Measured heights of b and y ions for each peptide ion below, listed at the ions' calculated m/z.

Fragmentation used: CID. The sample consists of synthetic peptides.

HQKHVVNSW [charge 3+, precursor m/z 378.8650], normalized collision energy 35
205.097; 20 y1
266.125; 2 b2
292.129; 7 y2
315.677; 6 b5++
365.211; 11 b6++
394.220; 2 b3
406.172; 1 y3
422.233; 20 b7++
465.749; 100 b8++

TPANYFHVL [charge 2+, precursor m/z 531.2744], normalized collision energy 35
199.108; 7 b2
231.170; 7 y2
270.145; 6 b3
368.229; 7 y3
384.188; 8 b4
416.193; 91 b7++
432.224; 2 y7++
465.727; 100 b8++
480.751; 51 y8++
515.298; 11 y4
547.251; 4 b5
678.361; 12 y5
694.320; 4 b6
792.404; 12 y6
831.378; 26 b7
863.441; 18 y7
930.447; 3 b8
960.494; 1 y8

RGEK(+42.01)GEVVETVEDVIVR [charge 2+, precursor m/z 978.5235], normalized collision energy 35
343.172; 5 b3
387.271; 3 y3
449.243; 2 b8++
465.766; 5 y8++
486.340; 58 y4
513.278; 2 b4
513.764; 4 b9++
564.288; 4 b10++
570.299; 2 b5
601.367; 16 y5
613.822; 2 b11++
629.356; 2 y11++
678.344; 3 b12++
693.877; 2 y12++
699.342; 15 b6
722.388; 2 y13++
730.409; 9 y6
735.857; 10 b13++
785.391; 2 b14++
798.410; 13 b7
807.441; 2 y14++
829.478; 5 y7
841.933; 2 b15++
897.479; 12 b8
900.473; 2 y16++
930.525; 24 y8
1026.521; 25 b9
1059.568; 5 y9
1127.569; 6 b10
1158.636; 5 y10
1226.638; 6 b11
1257.705; 19 y11
1355.680; 21 b12
1386.747; 3 y12
1443.769; 5 y13
1470.707; 100 b13
1569.776; 6 b14
1613.875; 6 y14
1682.859; 5 b15
1742.917; 1 y15
1781.928; 11 b16
1799.938; 7 y16

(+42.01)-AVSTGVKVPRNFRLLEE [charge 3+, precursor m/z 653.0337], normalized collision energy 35
213.123; 4 b2
300.155; 2 b3
441.258; 1 b9++
458.225; 2 b5
519.309; 3 b10++
538.796; 1 y8++
557.293; 2 b6
576.330; 5 b11++
587.322; 8 y9++
636.857; 16 y10++
700.904; 21 y11++
750.438; 13 y12++
778.949; 69 y13++
784.456; 2 b8
829.473; 47 y14++
840.999; 1 b15++
872.989; 100 y15++
905.520; 1 b16++
922.523; 8 y16++

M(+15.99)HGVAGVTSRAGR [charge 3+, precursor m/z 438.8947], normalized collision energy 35
175.119; 1 y1
221.099; 22 b4++
285.102; 17 b2
303.178; 1 y3
324.183; 3 y6++
342.123; 4 b3
428.703; 3 b9++
487.281; 11 y10++
506.753; 3 b10++
512.229; 1 b5
515.791; 100 y11++
584.321; 17 y12++

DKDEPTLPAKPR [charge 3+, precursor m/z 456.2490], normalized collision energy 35
175.119; 1 y1
244.129; 5 b2
272.172; 7 y2
284.682; 100 y5++
341.224; 12 y6++
343.653; 4 b6++
359.156; 5 b3
391.748; 15 y7++
400.267; 15 y3
440.274; 42 y8++
471.304; 20 y4
488.199; 4 b4
504.795; 9 y9++
562.309; 56 y10++
568.357; 100 y5
585.251; 1 b5
681.441; 2 y6
686.299; 22 b6
782.488; 5 y7
799.383; 23 b7
879.541; 1 y8

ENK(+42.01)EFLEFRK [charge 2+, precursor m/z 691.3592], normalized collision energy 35
244.093; 1 b2
303.214; 13 y2
414.198; 17 b3
450.282; 69 y3
484.764; 2 y7++
540.256; 1 b8++
543.241; 6 b4
569.816; 47 y8++
579.325; 70 y4
618.306; 10 b9++
626.838; 44 y9++
803.393; 8 b6
839.477; 100 y6
932.436; 9 b7
968.520; 64 y7
1079.504; 3 b8
1138.625; 12 y8
1235.605; 18 b9

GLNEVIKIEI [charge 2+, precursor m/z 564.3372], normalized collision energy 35
261.145; 10 y2
285.156; 2 b3
357.742; 1 y6++
374.229; 8 y3
414.198; 10 b4
422.263; 2 y7++
434.269; 6 b8++
479.284; 17 y8++
498.790; 100 b9++
502.324; 36 y4
513.267; 25 b5
535.826; 24 y9++
615.408; 35 y5
626.351; 27 b6
714.476; 18 y6
754.446; 8 b7
843.519; 4 y7
867.530; 37 b8
957.562; 5 y8
996.572; 46 b9

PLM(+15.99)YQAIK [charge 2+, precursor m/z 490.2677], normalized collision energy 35
147.113; 5 y1
211.144; 24 b2
230.150; 3 y4++
260.197; 5 y2
331.234; 9 y3
358.180; 24 b3
385.199; 6 y6++
441.741; 32 y7++
459.293; 58 y4
521.243; 7 b4
622.356; 49 y5
649.301; 15 b5
720.339; 23 b6
769.391; 100 y6
833.423; 24 b7
882.475; 26 y7

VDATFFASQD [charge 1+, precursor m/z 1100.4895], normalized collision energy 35
349.135; 2 y3
534.256; 7 b5
567.241; 28 y5
681.324; 25 b6
714.309; 19 y6
752.361; 52 b7
815.357; 10 y7
839.393; 11 b8
886.394; 9 y8
967.452; 100 b9

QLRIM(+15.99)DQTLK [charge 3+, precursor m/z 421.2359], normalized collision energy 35
147.113; 50 y1
242.150; 25 b2
361.245; 50 y3
376.186; 50 y6++
387.202; 50 b6++
398.251; 25 b3
489.303; 50 y4
511.335; 75 b4
558.298; 25 b9++
567.321; 50 y9++
604.330; 100 y5